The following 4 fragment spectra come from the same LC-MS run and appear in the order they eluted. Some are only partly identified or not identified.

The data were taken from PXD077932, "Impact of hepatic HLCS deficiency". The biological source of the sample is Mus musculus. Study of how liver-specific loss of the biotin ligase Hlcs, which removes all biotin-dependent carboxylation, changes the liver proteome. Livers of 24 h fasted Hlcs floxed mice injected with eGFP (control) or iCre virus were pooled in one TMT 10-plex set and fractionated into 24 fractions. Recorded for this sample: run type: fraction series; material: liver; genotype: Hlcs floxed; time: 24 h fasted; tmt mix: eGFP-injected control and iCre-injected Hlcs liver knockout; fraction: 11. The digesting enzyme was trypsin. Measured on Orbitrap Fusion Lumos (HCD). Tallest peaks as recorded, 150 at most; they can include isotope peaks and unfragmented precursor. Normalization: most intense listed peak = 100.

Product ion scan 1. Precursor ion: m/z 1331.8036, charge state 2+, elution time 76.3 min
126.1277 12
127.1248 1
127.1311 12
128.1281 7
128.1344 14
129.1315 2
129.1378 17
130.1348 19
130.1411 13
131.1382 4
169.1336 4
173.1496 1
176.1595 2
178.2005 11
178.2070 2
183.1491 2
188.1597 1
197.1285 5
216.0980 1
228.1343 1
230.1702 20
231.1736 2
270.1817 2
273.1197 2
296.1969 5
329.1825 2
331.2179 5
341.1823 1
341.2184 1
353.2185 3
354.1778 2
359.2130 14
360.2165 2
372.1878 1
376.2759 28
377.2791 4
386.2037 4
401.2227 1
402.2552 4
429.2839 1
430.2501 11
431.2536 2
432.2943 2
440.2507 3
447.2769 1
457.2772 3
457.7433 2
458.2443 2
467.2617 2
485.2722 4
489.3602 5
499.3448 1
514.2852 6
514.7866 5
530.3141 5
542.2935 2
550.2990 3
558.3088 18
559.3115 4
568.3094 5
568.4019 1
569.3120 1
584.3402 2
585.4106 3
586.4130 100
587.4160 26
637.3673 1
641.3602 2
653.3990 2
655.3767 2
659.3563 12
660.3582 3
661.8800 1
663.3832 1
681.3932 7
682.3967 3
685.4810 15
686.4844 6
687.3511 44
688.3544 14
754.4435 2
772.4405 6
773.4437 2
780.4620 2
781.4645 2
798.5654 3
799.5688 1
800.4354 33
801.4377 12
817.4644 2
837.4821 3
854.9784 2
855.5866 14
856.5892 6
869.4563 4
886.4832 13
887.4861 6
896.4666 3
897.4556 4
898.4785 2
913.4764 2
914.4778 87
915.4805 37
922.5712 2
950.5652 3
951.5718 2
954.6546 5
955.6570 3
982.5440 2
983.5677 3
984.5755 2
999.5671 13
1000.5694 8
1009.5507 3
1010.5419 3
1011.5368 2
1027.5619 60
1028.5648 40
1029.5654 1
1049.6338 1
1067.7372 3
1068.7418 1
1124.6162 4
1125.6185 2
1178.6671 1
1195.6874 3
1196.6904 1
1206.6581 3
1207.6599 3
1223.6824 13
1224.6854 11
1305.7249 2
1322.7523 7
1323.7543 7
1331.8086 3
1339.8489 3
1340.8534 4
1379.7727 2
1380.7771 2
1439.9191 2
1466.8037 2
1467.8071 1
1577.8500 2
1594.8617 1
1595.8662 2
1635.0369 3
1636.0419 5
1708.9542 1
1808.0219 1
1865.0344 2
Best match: (tmt)-EAQELNLPVVGSQLVGLVPLK(tmt) with an M+1 precursor
Match probability: 98%
Modifications: a TMT 6/10/11-plex tag on the N-terminus and a TMT 6/10/11-plex tag on K21 | Bond coverage: 20 of 20
Peak labels:
tag reporter: 126.1277
tag reporter: 127.1248
tag reporter: 127.1311
tag reporter: 128.1281
tag reporter: 128.1344
tag reporter: 129.1315
tag reporter: 129.1378
tag reporter: 130.1348
tag reporter: 130.1411
tag reporter: 131.1382
int(PV-CO): 169.1336
int(PV): 197.1285
int(SQ): 216.0980
int(LN): 228.1343
cleaved tag: 230.1702
cleaved tag M+1: 231.1736
int(LVG): 270.1817
int(GSQ): 273.1197
int(PVV): 296.1969
int(SQL): 329.1825
a1: 331.2179
int(LNL): 341.2184
int(PVVG): 353.2185
b1: 359.2130
b1 M+1: 360.2165
int(VGSQ): 372.1878
y1: 376.2759
y1 M+1: 377.2791
int(GSQL): 386.2037
a2: 402.2552
b2: 430.2501
b2 M+1: 431.2536
int(PVVGS): 440.2507
y2: 489.3602
a3: 530.3141
b3: 558.3088
b3 M+1: 559.3115
int(PVVGSQ): 568.3094
y3-H2O: 568.4019
int(PVVGSQ) M+1: 569.3120
y3: 586.4130
y3 M+1: 587.4160
a4: 659.3563
a4 M+1: 660.3582
y4: 685.4810
y4 M+1: 686.4844
b4: 687.3511
b4 M+1: 688.3544
a5: 772.4405
a5 M+1: 773.4437
y5: 798.5654
y5 M+1: 799.5688
b5: 800.4354
b5 M+1: 801.4377
y6: 855.5866
y6 M+1: 856.5892
a6: 886.4832
a6 M+1: 887.4861
b6-H2O: 896.4666
b6-NH3: 897.4556
b6: 914.4778
b6 M+1: 915.4805
y7: 954.6546
y7 M+1: 955.6570
a7: 999.5671
a7 M+1: 1000.5694
b7-H2O: 1009.5507
b7-NH3: 1010.5419
b7-NH3 M+1: 1011.5368
b7: 1027.5619
b7 M+1: 1028.5648
b7 M+2: 1029.5654
y8: 1067.7372
y8 M+1: 1068.7418
b8: 1124.6162
b8 M+1: 1125.6185
a9: 1195.6874
a9 M+1: 1196.6904
b9-NH3: 1206.6581
b9-NH3 M+1: 1207.6599
b9: 1223.6824
b9 M+1: 1224.6854
b10-NH3: 1305.7249
b10: 1322.7523
b10 M+1: 1323.7543
y11: 1339.8489
y11 M+1: 1340.8534
b11: 1379.7727
b11 M+1: 1380.7771
b12: 1466.8037
b12 M+1: 1467.8071
b13-NH3: 1577.8500
b13: 1594.8617
b13 M+1: 1595.8662
y14: 1635.0369
y14 M+1: 1636.0419

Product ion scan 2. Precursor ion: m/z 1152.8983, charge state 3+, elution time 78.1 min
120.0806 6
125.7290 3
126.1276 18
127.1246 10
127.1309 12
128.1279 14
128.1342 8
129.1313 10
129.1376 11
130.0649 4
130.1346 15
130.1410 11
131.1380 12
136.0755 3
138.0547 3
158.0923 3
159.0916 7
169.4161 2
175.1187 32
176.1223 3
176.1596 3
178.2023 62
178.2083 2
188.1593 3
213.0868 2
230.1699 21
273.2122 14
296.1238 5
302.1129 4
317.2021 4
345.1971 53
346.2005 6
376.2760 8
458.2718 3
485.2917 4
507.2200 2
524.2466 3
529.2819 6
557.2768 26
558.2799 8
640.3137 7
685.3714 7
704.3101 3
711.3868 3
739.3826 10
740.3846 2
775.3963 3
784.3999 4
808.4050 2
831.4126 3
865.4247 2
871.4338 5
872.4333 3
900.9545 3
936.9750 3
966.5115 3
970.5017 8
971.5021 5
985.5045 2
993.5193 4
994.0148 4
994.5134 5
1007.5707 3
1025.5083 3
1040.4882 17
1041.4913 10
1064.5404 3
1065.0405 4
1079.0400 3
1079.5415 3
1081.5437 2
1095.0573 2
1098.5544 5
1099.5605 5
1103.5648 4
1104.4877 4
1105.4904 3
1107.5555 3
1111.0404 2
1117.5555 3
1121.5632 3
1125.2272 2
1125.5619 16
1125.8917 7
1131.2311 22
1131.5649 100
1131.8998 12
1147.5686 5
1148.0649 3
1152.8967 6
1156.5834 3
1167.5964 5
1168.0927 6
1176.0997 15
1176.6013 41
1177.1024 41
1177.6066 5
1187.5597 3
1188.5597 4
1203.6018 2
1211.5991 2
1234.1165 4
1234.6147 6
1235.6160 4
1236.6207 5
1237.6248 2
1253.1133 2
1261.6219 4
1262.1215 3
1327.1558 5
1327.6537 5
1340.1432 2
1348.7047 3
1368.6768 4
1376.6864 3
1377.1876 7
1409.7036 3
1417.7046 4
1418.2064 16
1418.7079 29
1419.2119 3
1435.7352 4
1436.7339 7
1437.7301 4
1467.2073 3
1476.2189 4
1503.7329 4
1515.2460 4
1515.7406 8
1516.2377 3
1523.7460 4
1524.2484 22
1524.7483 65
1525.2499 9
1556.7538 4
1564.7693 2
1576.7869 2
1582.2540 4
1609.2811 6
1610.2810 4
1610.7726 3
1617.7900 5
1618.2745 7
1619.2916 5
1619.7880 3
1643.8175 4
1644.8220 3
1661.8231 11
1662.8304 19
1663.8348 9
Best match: (tmt)-DPDM(ox)VWDFWSLRPESLHQVSFLFSDR with an M+2 precursor
Match probability: 99%
Modifications: a TMT 6/10/11-plex tag on the N-terminus and oxidation on M4 | Bond coverage: 14 of 25
Peak labels:
Imm-F: 120.0806
tag reporter: 126.1276
tag reporter: 127.1246
tag reporter: 127.1309
tag reporter: 128.1279
tag reporter: 128.1342
tag reporter: 129.1313
tag reporter: 129.1376
tag reporter: 130.1346
tag reporter: 130.1410
tag reporter: 131.1380
y1-NH3: 158.0923
Imm-W: 159.0916
y1: 175.1187
y1 M+1: 176.1223
cleaved tag: 230.1699
a1: 317.2021
b1: 345.1971
b1 M+1: 346.2005
y4-NH3: 507.2200
y4: 524.2466
a3: 529.2819
b3: 557.2768
b3 M+1: 558.2799
b4-CH4SO: 640.3137
b4: 704.3101
b5-CH4SO: 739.3826
b5-CH4SO M+1: 740.3846
y6: 784.3999
y14 2+: 831.4126
y7: 871.4338
y7 M+1: 872.4333
y15-NH3 2+: 900.9545
y8: 970.5017
y8 M+1: 971.5021
b7-CH4SO: 1040.4882
b7-CH4SO M+1: 1041.4913
y9-NH3: 1081.5437
y9: 1098.5544
y9 M+1: 1099.5605
b7: 1104.4877
b7 M+1: 1105.4904
y19-NH3 2+: 1167.5964
y19-NH3 2+ M+1: 1168.0927
y19 2+: 1176.0997
y19 2+ M+1: 1176.6013
y19 2+ M+2: 1177.1024
y19 2+ M+3: 1177.6066
b8-CH4SO: 1187.5597
b8-CH4SO M+1: 1188.5597
b20-H2O 2+: 1327.1558
b20-H2O 2+ M+1: 1327.6537
y11: 1348.7047
y12-H2O: 1417.7046
y12-H2O M+1: 1418.7079
y12: 1435.7352
y12 M+1: 1436.7339
y12 M+2: 1437.7301
y13: 1564.7693
y14-H2O: 1643.8175
y14-H2O M+1: 1644.8220
y14: 1661.8231
y14 M+1: 1662.8304
y14 M+2: 1663.8348

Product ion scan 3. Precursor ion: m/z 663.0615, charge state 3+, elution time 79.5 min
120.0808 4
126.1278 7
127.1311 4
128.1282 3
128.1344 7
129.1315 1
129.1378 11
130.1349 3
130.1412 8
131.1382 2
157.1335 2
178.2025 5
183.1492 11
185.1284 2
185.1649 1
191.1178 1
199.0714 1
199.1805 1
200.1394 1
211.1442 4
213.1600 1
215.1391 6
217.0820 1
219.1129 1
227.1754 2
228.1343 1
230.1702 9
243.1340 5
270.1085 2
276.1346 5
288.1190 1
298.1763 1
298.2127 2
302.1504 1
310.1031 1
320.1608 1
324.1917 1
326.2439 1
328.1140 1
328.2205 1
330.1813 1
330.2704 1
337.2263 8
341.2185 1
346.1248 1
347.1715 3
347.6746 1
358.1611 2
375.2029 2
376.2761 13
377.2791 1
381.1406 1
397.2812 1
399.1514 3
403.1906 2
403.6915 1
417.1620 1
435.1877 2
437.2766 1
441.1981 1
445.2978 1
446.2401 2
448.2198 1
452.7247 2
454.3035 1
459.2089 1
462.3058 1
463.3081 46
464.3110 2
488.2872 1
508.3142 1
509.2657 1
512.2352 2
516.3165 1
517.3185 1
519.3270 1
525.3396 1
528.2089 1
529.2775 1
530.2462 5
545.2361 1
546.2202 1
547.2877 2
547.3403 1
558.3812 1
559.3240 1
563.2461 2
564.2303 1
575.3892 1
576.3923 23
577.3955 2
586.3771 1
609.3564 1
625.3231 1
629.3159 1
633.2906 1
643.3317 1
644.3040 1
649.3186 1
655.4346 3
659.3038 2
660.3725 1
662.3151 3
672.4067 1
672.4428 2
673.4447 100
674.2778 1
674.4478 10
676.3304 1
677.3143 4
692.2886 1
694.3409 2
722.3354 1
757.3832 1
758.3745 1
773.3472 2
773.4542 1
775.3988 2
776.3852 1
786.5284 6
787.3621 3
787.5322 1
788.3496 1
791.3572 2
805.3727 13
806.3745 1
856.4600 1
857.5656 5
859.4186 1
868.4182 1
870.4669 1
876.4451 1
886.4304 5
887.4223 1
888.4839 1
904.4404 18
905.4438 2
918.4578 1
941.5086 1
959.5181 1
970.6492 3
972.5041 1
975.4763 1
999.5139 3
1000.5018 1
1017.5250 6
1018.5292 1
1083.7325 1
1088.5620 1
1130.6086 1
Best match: LEDTAFQVLLALPLSK(tmt)
Match probability: 99%
Modifications: a TMT 6/10/11-plex tag on K16 | Mass error: +1.1 ppm | Bond coverage: 14 of 15
Peak labels:
Imm-F: 120.0808
tag reporter: 126.1278
tag reporter: 127.1311
tag reporter: 128.1282
tag reporter: 128.1344
tag reporter: 129.1315
tag reporter: 129.1378
tag reporter: 130.1349
tag reporter: 130.1412
tag reporter: 131.1382
int(LA-CO): 157.1335
int(LP-CO): 183.1492
int(LA): 185.1284
int(VL-CO): 185.1649
int(AF-CO): 191.1178
int(DT-H2O): 199.0714
int(LL-CO): 199.1805
int(QV-CO): 200.1394
int(LP): 211.1442
int(VL): 213.1600
a2: 215.1391
int(DT): 217.0820
int(AF): 219.1129
int(LL): 227.1754
int(QV): 228.1343
cleaved tag: 230.1702
b2: 243.1340
int(DTA-H2O): 270.1085
int(FQ): 276.1346
int(DTA): 288.1190
int(PLS): 298.1763
int(LLA): 298.2127
int(TAF-H2O): 302.1504
int(TAF): 320.1608
int(VLL): 326.2439
int(EDT-H2O): 328.1140
y4-H2O 2+: 328.2205
y4 2+: 337.2263
int(QVL): 341.2185
int(EDT): 346.1248
int(AFQ): 347.1715
b3: 358.1611
int(FQV): 375.2029
y1: 376.2761
y1 M+1: 377.2791
int(VLLA): 397.2812
int(EDTA): 417.1620
int(DTAF): 435.1877
b4-H2O: 441.1981
y2-H2O: 445.2978
int(AFQV): 446.2401
int(TAFQ): 448.2198
int(QVLL): 454.3035
b4: 459.2089
y2: 463.3081
y2 M+1: 464.3110
int(FQVL): 488.2872
b5-H2O: 512.2352
b5: 530.2462
y3-H2O: 558.3812
y3: 576.3923
y3 M+1: 577.3955
a6: 649.3186
y4-H2O: 655.4346
b6-H2O: 659.3038
y4: 673.4447
y4 M+1: 674.4478
b6: 677.3143
y5: 786.5284
b7-H2O: 787.3621
y5 M+1: 787.5322
b7-NH3: 788.3496
b7: 805.3727
b7 M+1: 806.3745
y6: 857.5656
a8: 876.4451
b8-H2O: 886.4304
b8-NH3: 887.4223
b8: 904.4404
b8 M+1: 905.4438
y7: 970.6492
b9-H2O: 999.5139
b9-NH3: 1000.5018
b9: 1017.5250
b9 M+1: 1018.5292
y8: 1083.7325
b10: 1130.6086

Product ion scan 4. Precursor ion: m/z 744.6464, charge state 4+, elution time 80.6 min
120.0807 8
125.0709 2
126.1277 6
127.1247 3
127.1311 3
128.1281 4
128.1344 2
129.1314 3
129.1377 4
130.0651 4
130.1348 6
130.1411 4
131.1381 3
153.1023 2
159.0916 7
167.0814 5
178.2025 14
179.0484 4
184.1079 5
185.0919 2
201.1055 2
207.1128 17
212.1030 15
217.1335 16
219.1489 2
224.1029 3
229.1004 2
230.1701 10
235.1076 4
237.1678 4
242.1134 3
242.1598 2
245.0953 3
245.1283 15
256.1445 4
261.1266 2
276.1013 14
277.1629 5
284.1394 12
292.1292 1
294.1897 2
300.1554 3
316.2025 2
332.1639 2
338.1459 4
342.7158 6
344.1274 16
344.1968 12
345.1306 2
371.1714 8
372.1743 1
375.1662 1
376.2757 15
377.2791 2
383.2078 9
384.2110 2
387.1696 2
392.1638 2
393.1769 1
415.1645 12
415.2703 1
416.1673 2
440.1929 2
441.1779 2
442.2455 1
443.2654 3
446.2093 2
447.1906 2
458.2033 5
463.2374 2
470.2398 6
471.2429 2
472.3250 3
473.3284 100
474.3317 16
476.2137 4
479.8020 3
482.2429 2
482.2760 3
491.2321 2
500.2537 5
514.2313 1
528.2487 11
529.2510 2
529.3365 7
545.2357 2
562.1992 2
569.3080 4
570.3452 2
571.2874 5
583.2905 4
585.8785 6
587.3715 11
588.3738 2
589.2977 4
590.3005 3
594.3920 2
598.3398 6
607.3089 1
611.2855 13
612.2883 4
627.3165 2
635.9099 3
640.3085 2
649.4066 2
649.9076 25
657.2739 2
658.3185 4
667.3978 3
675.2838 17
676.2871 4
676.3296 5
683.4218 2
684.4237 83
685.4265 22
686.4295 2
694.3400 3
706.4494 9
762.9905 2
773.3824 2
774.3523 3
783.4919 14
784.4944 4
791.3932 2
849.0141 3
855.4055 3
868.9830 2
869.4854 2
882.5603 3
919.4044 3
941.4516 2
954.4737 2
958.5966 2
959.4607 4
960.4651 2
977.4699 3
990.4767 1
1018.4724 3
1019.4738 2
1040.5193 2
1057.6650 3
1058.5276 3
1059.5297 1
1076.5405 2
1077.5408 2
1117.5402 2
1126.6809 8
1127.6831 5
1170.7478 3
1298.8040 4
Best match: SFGTTISPWVVPM(ox)DALMPFVVPNPK(tmt)
Match probability: 50%
Other possibilities: SFGTTISPWVVPMDALM(ox)PFVVPNPK(tmt) (confidence 45%)
Peak labels, taking the likeliest candidate:
Imm-F: 120.0807
tag reporter: 126.1277
tag reporter: 127.1247
tag reporter: 127.1311
tag reporter: 128.1281
tag reporter: 128.1344
tag reporter: 129.1314
tag reporter: 129.1377
tag reporter: 130.1348
tag reporter: 130.1411
tag reporter: 131.1381
Imm-W: 159.0916
int(SP-H2O): 167.0814
int(PN-CO): 184.1079
int(SP): 185.0919
int(MP-CO): 201.1055
a2: 207.1128
int(PN): 212.1030
int(PF-CO): 217.1335
int(MP): 229.1004
cleaved tag: 230.1701
b2: 235.1076
y2 2+: 237.1678
int(PM(ox)): 245.0953
int(PF): 245.1283
int(PW-CO): 256.1445
int(PW): 284.1394
b3: 292.1292
y3 2+: 294.1897
int(DAL): 300.1554
y4 2+: 342.7158
int(PFV): 344.1968
int(SPW): 371.1714
int(SPW) M+1: 372.1743
b4-H2O: 375.1662
y1: 376.2757
y1 M+1: 377.2791
int(PWV): 383.2078
int(PWV) M+1: 384.2110
b4: 393.1769
int(PFVV): 443.2654
int(M(ox)DAL): 447.1906
int(SPWV): 470.2398
int(SPWV) M+1: 471.2429
y2: 473.3284
y2 M+1: 474.3317
b5-H2O: 476.2137
int(PWVV): 482.2760
y3-NH3: 570.3452
y3: 587.3715
y3 M+1: 588.3738
b6-H2O: 589.2977
b6-H2O M+1: 590.3005
b6: 607.3089
y4-NH3: 667.3978
int(PM(ox)DALM): 675.2838
int(PM(ox)DALM) M+1: 676.2871
b7-H2O: 676.3296
y4: 684.4237
y4 M+1: 685.4265
y4 M+2: 686.4295
b7: 694.3400
b8-H2O: 773.3824
y5: 783.4919
y5 M+1: 784.4944
b8: 791.3932
y6: 882.5603
b9-H2O: 959.4607
b9-H2O M+1: 960.4651
b9: 977.4699
b10-H2O: 1058.5276
b10-H2O M+1: 1059.5297
b10: 1076.5405
b10 M+1: 1077.5408
y8: 1126.6809
y8 M+1: 1127.6831